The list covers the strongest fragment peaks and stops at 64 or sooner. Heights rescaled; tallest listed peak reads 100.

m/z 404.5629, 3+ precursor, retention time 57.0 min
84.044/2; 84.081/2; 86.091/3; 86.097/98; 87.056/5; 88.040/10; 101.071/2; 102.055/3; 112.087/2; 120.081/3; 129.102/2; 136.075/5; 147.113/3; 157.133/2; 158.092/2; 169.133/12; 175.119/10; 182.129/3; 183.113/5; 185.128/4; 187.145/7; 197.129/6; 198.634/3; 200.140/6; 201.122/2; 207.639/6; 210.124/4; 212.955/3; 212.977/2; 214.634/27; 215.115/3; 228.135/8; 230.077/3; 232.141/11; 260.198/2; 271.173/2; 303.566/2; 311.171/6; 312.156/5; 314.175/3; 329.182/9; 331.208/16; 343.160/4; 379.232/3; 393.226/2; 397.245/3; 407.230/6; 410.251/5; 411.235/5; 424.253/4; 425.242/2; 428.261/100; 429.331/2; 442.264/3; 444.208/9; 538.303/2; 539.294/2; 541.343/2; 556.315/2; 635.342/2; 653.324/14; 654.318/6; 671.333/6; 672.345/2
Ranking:
1. QVTINDLPVGR (99%)
Precursor error: -0.1 ppm | Matched intensity: 85% | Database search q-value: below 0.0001 | From protein: Peroxiredoxin-2 (PRDX2, Q9BGI3) | Neutral mass: 1210.667 Da | Residues the ladder does not order: Q1-V2
Ions assigned: {"immonium Q-NH3": 84.044, "immonium L/I": 86.097, "immonium N": 87.056, "immonium D": 88.040, "a1": 101.071, "immonium R-NH3": 112.087, "y1-NH3": 158.092, "internal PV-CO": 169.133, "y1": 175.119, "internal VT-H2O": 183.113, "internal PV": 197.129, "a2": 200.140, "internal VT": 201.122, "b2-H2O": 210.124, "y4²⁺": 214.634, "y2-NH3": 215.115, "b2": 228.135, "internal ND": 230.077, "y2": 232.141, "y5²⁺": 271.173, "b3-H2O": 311.171, "b3-NH3": 312.156, "b3": 329.182, "y3": 331.208, "internal IND": 343.160, "y4-H2O": 410.251, "y4-NH3": 411.235, "b4-H2O": 424.253, "b4-NH3": 425.242, "y4": 428.261, "b4": 442.264, "internal TIND": 444.208, "b5-H2O": 538.303, "y5": 541.343, "b5": 556.315, "b6-H2O": 653.324, "b6-NH3": 654.318, "b6": 671.333}

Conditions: Sample origin: Bos taurus. Recorded for this sample: strain: German Holstein; material: kidney cortex and medulla; medium: total mixed ration, 15% crude protein. Cleavage enzyme: trypsin. Mass spectrometer: Q Exactive HF.